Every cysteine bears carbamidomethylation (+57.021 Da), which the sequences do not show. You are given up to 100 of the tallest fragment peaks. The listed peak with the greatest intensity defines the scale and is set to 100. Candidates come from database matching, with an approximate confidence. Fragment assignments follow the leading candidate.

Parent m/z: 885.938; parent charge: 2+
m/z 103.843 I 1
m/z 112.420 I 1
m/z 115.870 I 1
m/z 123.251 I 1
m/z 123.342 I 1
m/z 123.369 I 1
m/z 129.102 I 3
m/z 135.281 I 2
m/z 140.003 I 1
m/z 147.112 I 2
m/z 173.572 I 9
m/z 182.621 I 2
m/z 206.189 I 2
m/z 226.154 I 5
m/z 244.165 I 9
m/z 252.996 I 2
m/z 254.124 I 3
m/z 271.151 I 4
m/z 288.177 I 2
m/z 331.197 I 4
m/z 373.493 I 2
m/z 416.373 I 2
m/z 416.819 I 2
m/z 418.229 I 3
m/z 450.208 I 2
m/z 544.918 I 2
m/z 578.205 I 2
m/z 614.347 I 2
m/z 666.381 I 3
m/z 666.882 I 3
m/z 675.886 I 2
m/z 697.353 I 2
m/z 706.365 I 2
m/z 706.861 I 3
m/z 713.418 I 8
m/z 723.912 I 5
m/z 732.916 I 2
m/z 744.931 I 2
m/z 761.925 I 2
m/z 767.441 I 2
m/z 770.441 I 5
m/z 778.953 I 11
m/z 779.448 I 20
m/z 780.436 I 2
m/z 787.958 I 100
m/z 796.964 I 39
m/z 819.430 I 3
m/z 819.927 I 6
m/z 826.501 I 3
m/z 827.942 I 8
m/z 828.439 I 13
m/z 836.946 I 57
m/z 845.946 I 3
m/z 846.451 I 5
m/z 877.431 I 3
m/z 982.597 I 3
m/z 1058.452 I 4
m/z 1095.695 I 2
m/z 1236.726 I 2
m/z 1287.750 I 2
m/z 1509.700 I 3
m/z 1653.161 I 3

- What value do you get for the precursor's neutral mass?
  1769.861 Da, calculated as (m/z − 1.00728) × 2.

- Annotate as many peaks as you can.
  129.102: y1-18; 147.112: y1; 226.154: y2-18; 244.165: y2; 254.124: b2-17; 271.151: b2; 331.197: y3; 418.229: y4; 578.205: b5-98; 713.418: y7; 826.501: y8; 836.946: precursor-98^2+; 982.597: y9; 1058.452: b8; 1095.695: y10; 1509.700: b13-18

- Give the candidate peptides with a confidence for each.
  NRS[+79.9663]AS[+79.9663]IRIPVVSSPK
Estimated probability: 99%

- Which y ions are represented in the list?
  y1, y2, y3, y4, y7, y8, y9 and y10.

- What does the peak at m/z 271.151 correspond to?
  Ion: b2. m/z: 271.151. Corresponds to the first 2 residues (NR), charge 1+.

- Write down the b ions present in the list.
  b2 and b8.